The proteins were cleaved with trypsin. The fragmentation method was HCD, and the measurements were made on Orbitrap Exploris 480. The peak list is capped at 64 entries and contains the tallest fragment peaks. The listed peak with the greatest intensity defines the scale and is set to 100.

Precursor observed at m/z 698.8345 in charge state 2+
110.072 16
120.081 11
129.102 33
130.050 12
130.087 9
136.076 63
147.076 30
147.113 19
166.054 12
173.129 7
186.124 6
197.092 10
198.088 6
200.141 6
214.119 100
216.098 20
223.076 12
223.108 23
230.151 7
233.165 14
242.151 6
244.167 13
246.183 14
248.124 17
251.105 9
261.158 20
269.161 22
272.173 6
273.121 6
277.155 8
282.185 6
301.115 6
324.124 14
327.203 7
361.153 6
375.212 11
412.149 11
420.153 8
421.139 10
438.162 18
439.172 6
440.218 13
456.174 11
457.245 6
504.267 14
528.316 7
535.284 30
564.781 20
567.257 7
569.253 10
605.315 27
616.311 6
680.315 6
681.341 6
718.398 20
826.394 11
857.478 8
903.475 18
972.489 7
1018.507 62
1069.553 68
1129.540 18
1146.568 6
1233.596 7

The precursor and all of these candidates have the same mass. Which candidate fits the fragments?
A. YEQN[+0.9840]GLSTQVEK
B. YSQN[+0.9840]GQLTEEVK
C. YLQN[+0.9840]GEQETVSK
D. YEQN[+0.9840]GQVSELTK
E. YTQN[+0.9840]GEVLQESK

B (YSQN[+0.9840]GQLTEEVK).

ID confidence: 0.99
Ions assigned: Imm-Y (136.08); y9 (1018.51); y1-H2O (129.10); y5 (605.32); a2 (223.11); y6 (718.40); y10-H2O++ (564.78); y1 (147.11); y10-NH3 (1129.54); y8 (903.48); y4 (504.27); y2 (246.18); b2 (251.11); y1-NH3 (130.09); y11 (1233.60); b3-H2O (361.15); y10 (1146.57); internal QN[+0.9840]G (301.12)